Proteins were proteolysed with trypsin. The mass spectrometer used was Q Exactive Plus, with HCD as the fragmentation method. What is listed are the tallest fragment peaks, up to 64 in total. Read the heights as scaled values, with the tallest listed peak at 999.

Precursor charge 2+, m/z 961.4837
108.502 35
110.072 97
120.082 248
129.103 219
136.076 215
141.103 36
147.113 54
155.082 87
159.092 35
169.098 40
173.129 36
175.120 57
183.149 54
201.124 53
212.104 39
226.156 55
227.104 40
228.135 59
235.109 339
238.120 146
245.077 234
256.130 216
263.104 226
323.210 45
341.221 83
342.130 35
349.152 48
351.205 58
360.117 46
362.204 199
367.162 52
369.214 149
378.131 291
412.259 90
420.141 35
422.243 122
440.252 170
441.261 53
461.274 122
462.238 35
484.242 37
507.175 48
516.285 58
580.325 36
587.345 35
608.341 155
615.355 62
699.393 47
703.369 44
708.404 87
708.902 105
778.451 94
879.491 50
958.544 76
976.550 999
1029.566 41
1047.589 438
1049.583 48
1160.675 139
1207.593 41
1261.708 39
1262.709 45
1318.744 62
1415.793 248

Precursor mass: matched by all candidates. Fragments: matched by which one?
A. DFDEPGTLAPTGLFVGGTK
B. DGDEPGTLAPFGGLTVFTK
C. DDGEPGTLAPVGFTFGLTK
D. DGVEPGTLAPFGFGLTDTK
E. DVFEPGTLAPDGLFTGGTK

Answer: A

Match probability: 99%
Ions assigned:
y(1) 147.113
y(4) 362.204
y(5) 461.274
y(6) 608.341
y(8) 778.451
y(9) 879.491
y(9)^2 440.252
y(10) 976.550
y(11) 1047.589
y(12) 1160.675
y(13) 1261.708
y(14) 1318.744
y(15) 1415.793
y(15)^2 708.404
b(2) 263.104
b(3) 378.131
b(4) 507.175
y(1)-H2O 129.103
y(10)-H2O 958.544
y(11)-H2O 1029.566
y(15)-H2O^2 699.393
b(3)-H2O 360.117
a(2) 235.109
int(AP-CO) 141.103
int(PG) 155.082
int(AP) 169.098
int(EP) 227.104
int(PGT-H2O) 238.120
int(DE) 245.077
int(PGT) 256.130
int(DEP) 342.130
int(PGTL) 369.214
int(PTGLF) 516.285
int(PTGLFV) 615.355
immonium F 120.082
y(15)^2 M+1 708.902
y(13) M+1 1262.709